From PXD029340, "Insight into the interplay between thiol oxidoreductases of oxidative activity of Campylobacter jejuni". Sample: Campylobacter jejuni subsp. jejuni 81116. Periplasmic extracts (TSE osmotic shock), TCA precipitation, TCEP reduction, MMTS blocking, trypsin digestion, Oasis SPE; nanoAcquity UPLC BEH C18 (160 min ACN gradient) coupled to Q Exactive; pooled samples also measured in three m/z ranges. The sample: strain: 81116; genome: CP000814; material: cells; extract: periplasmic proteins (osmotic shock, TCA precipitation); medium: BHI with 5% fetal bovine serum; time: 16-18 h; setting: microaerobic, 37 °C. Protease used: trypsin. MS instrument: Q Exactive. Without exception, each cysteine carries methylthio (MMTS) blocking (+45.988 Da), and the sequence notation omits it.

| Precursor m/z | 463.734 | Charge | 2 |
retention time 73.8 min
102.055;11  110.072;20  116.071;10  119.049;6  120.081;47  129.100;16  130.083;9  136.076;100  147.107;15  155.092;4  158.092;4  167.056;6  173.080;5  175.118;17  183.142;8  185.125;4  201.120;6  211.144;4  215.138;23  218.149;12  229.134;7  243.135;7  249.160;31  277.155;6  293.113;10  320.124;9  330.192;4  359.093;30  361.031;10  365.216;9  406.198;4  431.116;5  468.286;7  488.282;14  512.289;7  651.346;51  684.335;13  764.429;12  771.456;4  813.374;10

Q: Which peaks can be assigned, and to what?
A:
120.081	Imm-F
215.138	a2
684.335	y6
218.149	y2
102.055	Imm-E
813.374	y7
320.124	internal GDF
365.216	y3
243.135	b2
512.289	y4
201.120	y2-NH3

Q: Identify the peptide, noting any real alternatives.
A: LEGDFFAK
Confidence in the match: 0.99

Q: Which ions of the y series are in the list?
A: y2, y3, y4, y6 and y7.